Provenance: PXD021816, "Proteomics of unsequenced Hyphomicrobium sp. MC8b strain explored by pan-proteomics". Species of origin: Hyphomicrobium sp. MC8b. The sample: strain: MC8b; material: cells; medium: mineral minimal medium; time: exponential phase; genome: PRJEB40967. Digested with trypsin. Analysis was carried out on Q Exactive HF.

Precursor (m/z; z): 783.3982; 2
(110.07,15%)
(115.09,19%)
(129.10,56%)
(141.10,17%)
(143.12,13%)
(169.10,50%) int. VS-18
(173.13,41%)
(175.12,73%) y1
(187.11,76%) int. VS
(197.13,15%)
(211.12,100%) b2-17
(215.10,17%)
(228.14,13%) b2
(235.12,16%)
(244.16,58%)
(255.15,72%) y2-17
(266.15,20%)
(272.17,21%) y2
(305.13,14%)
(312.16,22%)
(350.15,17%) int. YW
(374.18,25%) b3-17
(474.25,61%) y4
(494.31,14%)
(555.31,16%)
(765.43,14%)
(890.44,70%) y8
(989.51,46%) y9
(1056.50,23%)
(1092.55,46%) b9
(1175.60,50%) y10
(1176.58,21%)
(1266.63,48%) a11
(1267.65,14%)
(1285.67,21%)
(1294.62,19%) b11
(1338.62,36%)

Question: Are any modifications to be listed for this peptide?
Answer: No reportable modification.

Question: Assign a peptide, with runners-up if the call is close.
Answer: ARYWVSTVEAMPR (prob. 99%)

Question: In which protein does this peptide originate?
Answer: ATP-dependent RNA helicase SUPV3L1/SUV3 (SAMN04488557_3139, A0A1I7NS09, Hyphomicrobium facile), residues 77 to 89 (other genes whose proteins hold it: 1).